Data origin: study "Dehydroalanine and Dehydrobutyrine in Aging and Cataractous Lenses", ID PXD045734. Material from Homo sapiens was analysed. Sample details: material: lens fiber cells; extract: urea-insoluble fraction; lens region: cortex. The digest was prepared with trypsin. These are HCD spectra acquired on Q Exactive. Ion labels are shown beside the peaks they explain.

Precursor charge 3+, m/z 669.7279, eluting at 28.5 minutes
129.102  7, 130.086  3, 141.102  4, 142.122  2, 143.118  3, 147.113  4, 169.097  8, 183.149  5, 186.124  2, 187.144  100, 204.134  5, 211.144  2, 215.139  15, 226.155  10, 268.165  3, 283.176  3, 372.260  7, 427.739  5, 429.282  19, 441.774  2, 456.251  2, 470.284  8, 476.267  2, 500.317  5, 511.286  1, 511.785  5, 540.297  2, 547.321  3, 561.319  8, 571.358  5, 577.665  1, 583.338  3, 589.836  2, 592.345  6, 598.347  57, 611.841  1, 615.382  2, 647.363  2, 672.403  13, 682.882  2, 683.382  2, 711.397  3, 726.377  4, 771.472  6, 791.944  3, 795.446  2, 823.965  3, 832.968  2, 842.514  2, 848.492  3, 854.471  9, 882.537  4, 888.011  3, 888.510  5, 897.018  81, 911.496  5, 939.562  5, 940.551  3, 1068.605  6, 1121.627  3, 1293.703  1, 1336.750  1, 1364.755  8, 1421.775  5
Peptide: no confident match
Precursor neutral mass: 2006.162 Da